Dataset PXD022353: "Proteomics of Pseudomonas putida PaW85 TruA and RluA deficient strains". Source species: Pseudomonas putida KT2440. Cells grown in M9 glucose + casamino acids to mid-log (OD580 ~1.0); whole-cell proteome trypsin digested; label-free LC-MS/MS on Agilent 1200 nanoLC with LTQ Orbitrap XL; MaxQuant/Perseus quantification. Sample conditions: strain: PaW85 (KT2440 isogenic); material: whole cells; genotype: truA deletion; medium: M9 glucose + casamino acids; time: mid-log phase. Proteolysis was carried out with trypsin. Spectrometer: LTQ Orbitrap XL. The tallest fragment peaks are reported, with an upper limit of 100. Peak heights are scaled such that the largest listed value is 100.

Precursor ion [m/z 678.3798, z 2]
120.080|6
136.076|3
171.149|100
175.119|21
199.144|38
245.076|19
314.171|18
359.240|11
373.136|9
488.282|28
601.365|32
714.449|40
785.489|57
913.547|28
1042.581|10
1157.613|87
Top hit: VVDEQALIEALR (prob. 99%)
Modifications: none; Chemical formula: C59H102N16O20; Backbone bonds with an ion: 9 of 11; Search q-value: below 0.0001; Taxon: Pseudomonas putida; Measured neutral mass: 1354.745 Da; Residues the ladder does not order: A10-L11
Identified fragments:
171.15,a2
175.12,y1
199.14,b2
245.08,internal DE
314.17,b3
359.24,y3
373.14,internal DEQ
488.28,y4
601.37,y5
714.45,y6
785.49,y7
913.55,y8
1042.58,y9
1157.61,y10